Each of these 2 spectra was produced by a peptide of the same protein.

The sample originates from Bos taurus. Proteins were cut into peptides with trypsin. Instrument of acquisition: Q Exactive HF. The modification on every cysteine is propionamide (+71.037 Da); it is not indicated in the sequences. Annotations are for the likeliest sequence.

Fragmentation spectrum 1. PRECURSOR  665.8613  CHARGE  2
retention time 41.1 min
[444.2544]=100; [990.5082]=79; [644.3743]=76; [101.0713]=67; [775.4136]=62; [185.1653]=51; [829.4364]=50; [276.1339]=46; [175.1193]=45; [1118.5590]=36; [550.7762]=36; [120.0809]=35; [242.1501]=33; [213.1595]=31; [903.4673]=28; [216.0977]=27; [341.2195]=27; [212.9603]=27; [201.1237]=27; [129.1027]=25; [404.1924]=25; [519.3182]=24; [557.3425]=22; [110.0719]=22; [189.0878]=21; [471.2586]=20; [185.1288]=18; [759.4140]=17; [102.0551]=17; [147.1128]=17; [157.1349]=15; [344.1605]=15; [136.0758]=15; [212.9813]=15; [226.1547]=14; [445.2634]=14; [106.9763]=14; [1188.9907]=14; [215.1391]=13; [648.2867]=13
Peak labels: 175.12 is y1 +R; 444.25 is y4 +PAT; 557.34 is y5 +L; 644.37 is y6 +S; 775.41 is y7 +M; 903.47 is y8 +Q; 990.51 is y9 +S; 1118.56 is y10 +Q; 213.16 is b2 +VL; 341.22 is b3 +Q; 550.78 is y10-18^2+; 185.17 is a2; 201.12 is int SL; 216.10 is int QS; 242.15 is int LQ; 101.07 is immonium Q
Putative peptide: VLQSQMSLPATR [confident, 99%]

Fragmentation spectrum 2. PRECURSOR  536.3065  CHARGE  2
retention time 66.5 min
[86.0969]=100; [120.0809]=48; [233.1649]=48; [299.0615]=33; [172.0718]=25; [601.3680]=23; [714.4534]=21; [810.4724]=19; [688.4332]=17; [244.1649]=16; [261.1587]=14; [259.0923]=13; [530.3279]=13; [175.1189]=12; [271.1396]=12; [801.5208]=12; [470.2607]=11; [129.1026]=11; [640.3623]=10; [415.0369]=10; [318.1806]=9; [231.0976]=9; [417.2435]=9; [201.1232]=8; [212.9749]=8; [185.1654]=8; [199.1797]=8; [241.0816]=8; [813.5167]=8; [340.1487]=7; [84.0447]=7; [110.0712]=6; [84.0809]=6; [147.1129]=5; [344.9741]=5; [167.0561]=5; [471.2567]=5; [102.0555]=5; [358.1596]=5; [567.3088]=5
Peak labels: 175.12 is y1 +R; 417.24 is y3 +LE; 530.33 is y4 +L; 601.37 is y5 +A; 714.45 is y6 +L; 813.52 is y7 +V; 259.09 is b2 +EE; 358.16 is b3 +V; 241.08 is b2-18; 340.15 is b3-18; 102.06 is a1; 231.10 is a2; 84.04 is immonium E-18; 86.10 is immonium L/I
Putative peptide: EEVLALLER [confident, 99%]
Probable co-eluting peptide: GNVLSLSLLR (2+), giving 172.07 is b2; 271.14 is b3; 471.26 is b5; 688.43 is y6; 801.52 is y7

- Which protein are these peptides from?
  AP-1 complex subunit gamma (AP1G2, F6QYT8).

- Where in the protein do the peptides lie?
  EEVLALLER (603-611), VLQSQMSLPATR (612-623).

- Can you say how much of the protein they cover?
  21 of 884 residues (2%).